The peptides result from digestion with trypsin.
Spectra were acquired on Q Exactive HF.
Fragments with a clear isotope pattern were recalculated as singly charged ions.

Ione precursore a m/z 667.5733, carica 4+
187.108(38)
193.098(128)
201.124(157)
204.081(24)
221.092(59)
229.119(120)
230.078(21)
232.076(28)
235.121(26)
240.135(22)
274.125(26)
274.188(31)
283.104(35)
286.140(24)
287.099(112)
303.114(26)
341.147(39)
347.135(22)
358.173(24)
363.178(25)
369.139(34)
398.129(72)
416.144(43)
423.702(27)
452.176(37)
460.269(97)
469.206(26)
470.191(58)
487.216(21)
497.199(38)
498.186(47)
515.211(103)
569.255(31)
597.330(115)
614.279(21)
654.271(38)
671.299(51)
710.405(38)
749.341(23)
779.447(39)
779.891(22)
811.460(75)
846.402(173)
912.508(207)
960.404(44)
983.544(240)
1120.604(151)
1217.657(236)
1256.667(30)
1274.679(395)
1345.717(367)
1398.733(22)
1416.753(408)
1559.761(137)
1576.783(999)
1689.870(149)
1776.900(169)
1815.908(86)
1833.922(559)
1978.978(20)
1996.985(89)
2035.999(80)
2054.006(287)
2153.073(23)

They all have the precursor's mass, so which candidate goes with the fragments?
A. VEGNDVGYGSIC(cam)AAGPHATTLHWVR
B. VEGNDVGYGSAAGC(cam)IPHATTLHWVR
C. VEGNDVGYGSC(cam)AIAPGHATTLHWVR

A; VEGNDVGYGSIC(cam)AAGPHATTLHWVR.

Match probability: 99%
Fragment assignments: 1576.783 y14+; 1833.922 y17+; 1416.753 y13+; 1274.679 y11+; 1345.717 y12+; 2054.006 y19+; 983.544 y8+; 1217.657 y10+; 912.508 y7+; 1776.900 y16+; 201.124 a2+; 1120.604 y9+; 1689.870 y15+; 1559.761 y14-NH3+; 193.098 internal-GY-CO; 229.119 b2+; 597.330 y4+; 287.099 internal-GND; 515.211 b5+; 460.269 y3+; 1996.985 y18+; 1815.908 y17-H2O+; 2035.999 y19-H2O+; 811.460 y6+; 221.092 internal-GY; 671.299 b7+; 498.186 b5-NH3+; 960.404 b10-H2O+; 416.144 internal-EGND; 497.199 b5-H2O+; 654.271 b7-NH3+; 710.405 y5+; 274.188 y2+; 1256.667 y11-H2O+; 232.076 internal-C(cam)A; 303.114 internal-C(cam)AA; 235.121 internal-PH; 363.178 internal-AGPH; 204.081 internal-C(cam)A-CO; 286.140 b3+; 2153.073 y20+; 779.891 y14-H2O++; 1398.733 y13-H2O+; 614.279 b6+; 230.078 internal-ND; 487.216 a5+; 1978.978 y18-H2O+